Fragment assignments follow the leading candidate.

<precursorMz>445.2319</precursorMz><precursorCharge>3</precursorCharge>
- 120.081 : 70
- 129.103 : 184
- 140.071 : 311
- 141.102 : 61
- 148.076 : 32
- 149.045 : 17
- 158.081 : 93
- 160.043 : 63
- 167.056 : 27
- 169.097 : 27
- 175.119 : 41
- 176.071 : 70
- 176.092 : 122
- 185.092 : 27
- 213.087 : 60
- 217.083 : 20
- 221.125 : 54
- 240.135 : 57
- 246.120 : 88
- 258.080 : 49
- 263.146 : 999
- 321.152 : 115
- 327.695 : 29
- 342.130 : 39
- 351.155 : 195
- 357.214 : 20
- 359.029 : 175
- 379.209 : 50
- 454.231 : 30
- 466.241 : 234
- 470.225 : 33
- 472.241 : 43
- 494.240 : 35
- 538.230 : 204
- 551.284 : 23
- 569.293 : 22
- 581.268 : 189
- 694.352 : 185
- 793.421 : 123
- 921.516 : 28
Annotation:
| m/z | ion |
|---|---|
| 175.119 | y1 |
| 379.209 | y3 |
| 466.241 | y4 |
| 581.268 | y5 |
| 694.352 | y6 |
| 793.421 | y7 |
| 921.516 | y8 |
| 169.097 | b2 |
| 141.102 | a2 |
| 342.130 | int. PDE |
| 357.214 | int. EKV |
| 470.225 | int. PDEK |
| 472.241 | int. DEKV |
| 569.293 | int. PDEKV |
| 120.081 | Imm-F |
Rank 1: APDEKVLDSGFR (almost certain)
Elemental formula: C58H92N16O20
Calculated monoisotopic mass: 1332.6674 Da
Mass error: +4.9 ppm
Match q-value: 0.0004
From protein: Polymeric immunoglobulin receptor (PIGR, P01833)
Residues: 581-592
Protein's organism: Homo sapiens
Order not fixed by the main ion series: A1-P2, D3-E4, G10-F11

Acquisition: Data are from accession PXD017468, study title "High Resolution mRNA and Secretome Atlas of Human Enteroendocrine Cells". Material from Homo sapiens was analysed. The sample: material: organoid conditioned medium; treatment: forskolin; dose: 10 µM; time: 24 h secretion after 5 days differentiation; extract: 10 kDa filtrate, endogenous peptides. Enzyme: trypsin. Fragmentation by HCD; spectra measured on Q Exactive HF.